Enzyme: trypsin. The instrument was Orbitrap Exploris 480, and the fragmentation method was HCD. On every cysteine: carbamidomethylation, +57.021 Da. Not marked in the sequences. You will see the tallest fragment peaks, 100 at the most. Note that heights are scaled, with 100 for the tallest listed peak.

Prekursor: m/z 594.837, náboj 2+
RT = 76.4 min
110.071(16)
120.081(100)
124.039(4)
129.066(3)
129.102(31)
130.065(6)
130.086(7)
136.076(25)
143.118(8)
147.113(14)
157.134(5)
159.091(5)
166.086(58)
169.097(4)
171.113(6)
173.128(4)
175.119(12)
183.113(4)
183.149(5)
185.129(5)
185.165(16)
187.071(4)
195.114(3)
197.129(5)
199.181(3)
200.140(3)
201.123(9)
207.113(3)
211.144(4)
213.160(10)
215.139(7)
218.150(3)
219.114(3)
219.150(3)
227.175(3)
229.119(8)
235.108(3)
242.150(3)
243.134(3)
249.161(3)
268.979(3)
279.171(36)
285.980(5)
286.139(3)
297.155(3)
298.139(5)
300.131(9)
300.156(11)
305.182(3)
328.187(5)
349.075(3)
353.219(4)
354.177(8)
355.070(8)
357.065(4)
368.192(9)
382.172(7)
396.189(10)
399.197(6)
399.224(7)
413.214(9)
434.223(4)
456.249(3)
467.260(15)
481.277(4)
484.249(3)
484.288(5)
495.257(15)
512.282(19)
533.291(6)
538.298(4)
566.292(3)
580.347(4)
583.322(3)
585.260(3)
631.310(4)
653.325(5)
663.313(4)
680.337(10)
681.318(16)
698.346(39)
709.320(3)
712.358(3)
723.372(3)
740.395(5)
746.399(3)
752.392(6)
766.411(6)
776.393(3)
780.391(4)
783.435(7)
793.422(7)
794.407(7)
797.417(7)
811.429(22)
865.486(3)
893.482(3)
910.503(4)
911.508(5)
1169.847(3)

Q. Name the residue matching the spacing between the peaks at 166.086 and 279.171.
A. The gap is 113.085, which matches leucine or isoleucine (L/I), residue mass 113.084.

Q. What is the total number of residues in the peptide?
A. It contains 12 residues.

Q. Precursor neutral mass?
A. 1187.659 Da [(m/z − 1.00728) × 2].

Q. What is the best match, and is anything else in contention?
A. LGGNAVADIVIF (prob. 99%)

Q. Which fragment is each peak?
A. [(166.086, "y1"), (279.171, "y2"), (171.113, "b2"), (413.214, "b5"), (512.282, "b6"), (583.322, "b7"), (698.346, "b8"), (811.429, "b9"), (910.503, "b10"), (396.189, "b5-17"), (495.257, "b6-17"), (566.292, "b7-17"), (680.337, "b8-18"), (681.318, "b8-17"), (793.422, "b9-18"), (794.407, "b9-17"), (893.482, "b10-17"), (143.118, "a2"), (200.140, "a3"), (484.288, "a6"), (783.435, "a9"), (185.165, "int. IV-28"), (187.071, "int. AD"), (201.123, "int. DI-28"), (213.160, "int. IV"), (229.119, "int. DI"), (242.150, "int. AVA"), (286.139, "int. VAD"), (300.131, "int. GGNA"), (300.156, "int. ADI"), (328.187, "int. DIV"), (399.224, "int. VADI"), (120.081, "imm. F"), (911.508, "b10+i")]

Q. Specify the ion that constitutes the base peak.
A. The ion observed at m/z 120.081 is imm. F. It represents the immonium ion of phenylalanine.

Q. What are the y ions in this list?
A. y1 and y2.

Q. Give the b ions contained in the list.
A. b2, b5, b6, b7, b8, b9 and b10.

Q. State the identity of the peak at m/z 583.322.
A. m/z 583.322 is b7: the first 7 residues (LGGNAVA), charge 1+.